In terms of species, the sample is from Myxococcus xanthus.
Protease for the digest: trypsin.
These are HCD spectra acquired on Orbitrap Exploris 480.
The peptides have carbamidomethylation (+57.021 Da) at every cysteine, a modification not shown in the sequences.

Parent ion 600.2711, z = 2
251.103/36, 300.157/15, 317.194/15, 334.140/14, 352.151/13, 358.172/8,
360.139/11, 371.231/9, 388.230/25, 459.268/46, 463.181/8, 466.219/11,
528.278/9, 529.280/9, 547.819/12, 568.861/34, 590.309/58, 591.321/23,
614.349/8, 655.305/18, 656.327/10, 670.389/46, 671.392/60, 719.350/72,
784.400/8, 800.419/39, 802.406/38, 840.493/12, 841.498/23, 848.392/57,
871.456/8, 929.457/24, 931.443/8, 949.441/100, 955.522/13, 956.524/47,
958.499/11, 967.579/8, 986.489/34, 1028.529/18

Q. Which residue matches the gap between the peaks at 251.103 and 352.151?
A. The distance between the peaks is 101.048, which fits the residue mass of threonine (T), 101.048.

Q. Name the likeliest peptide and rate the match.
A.
- SYTEEMAAAAR | 99%

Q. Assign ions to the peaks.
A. 251.103 -> b2+; 317.194 -> y3+; 334.140 -> b3-H2O+; 352.151 -> b3+; 360.139 -> internal-TEE; 388.230 -> y4+; 459.268 -> y5+; 463.181 -> b4-H2O+; 466.219 -> y9-H2O++; 590.309 -> y6+; 719.350 -> y7+; 848.392 -> y8+; 949.441 -> y9+

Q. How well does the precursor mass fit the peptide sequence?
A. m/z calculated: 600.2717. Resulting error: -1.0 ppm.

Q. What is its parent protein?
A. 2-oxoisovalerate dehydrogenase subunit alpha (Q50850), residues 263 to 273.